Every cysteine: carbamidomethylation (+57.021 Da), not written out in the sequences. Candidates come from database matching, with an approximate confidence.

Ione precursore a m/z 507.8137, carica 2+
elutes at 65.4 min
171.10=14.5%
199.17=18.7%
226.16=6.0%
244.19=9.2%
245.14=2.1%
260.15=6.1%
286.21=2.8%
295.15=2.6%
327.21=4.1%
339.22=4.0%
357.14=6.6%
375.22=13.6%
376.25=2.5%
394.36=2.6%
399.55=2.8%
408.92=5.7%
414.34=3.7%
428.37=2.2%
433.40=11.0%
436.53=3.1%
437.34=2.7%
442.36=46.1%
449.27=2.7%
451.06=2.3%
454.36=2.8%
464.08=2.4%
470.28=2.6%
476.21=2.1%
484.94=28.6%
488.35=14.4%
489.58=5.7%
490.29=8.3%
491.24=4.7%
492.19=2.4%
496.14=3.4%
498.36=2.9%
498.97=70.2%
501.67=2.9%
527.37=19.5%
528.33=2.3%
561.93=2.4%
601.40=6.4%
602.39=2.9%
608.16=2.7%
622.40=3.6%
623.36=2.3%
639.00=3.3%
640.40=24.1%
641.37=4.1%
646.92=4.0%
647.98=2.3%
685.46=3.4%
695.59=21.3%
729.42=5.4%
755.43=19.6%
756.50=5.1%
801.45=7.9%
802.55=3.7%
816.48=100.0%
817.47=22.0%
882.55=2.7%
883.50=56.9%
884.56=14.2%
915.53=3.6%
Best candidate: VVSQIIDKL, very high, 99%
PTMs: none; Elemental formula: C46H83N11O14; Monoisotopic mass: 1013.6121 Da; Error: +0.7 ppm; Intensity explained: 73%; Cleavages seen: 8 of 8; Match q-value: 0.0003; Protein: Glypican-3 (GPC3, P51654); Position in protein: 458-466; Species: Homo sapiens
Fragment assignments: a2 171.10, b2 199.17, y2 260.15, b3 286.21, y3 375.22, y3 iso1 376.25, b4 414.34, b8-H2O 2+ 433.40, b8 2+ 442.36, y4-H2O 470.28, y4 488.35, parent-H2O 2+ 498.97, b5 527.37, b5 iso1 528.33, y5 601.40, y5 iso1 602.39, b6-H2O 622.40, b6 640.40, b6 iso1 641.37, y6 729.42, b7 755.43, b7 iso1 756.50, y7 816.48, y7 iso1 817.47, b8 883.50, b8 iso1 884.56, y8 915.53

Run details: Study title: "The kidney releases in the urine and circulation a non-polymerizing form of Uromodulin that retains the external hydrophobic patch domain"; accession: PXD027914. Species sampled: Homo sapiens. Sample details: method: Orbitrap Fusion Lumos, chymotrypsin digest, CID. Protein digestion was performed with chymotrypsin. Spectra were acquired by CID fragmentation. MS2 resolution: low (0.5 m/z tolerance).